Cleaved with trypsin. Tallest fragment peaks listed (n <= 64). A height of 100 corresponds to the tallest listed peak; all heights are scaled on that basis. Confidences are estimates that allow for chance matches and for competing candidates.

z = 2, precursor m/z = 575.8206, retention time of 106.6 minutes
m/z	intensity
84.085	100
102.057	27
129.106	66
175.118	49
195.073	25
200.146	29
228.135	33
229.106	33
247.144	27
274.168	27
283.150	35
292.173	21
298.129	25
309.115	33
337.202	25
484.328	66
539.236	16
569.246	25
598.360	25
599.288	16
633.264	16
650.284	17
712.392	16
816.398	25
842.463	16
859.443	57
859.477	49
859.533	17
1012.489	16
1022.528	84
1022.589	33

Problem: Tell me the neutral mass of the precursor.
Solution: Neutral mass: 1149.627 Da; formula: (m/z − 1.00728) × 2.

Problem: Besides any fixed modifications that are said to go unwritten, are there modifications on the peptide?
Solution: No, none.

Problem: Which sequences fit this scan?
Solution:
  KYFNNPLVR, very strong, 99%

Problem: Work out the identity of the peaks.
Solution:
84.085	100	none
102.057	27	none
129.106	66	none
175.118	49	y1
195.073	25	none
200.146	29	none
228.135	33	none
229.106	33	none
247.144	27	none
274.168	27	none
283.150	35	none
292.173	21	none
298.129	25	none
309.115	33	none
337.202	25	none
484.328	66	y4
539.236	16	none
569.246	25	none
598.360	25	y5
599.288	16	none
633.264	16	none
650.284	17	b5-NH3
712.392	16	y6
816.398	25	none
842.463	16	y7-NH3
859.443	57	b7-H2O
859.477	49	y7
859.533	17	none
1012.489	16	none
1022.528	84	y8
1022.589	33	none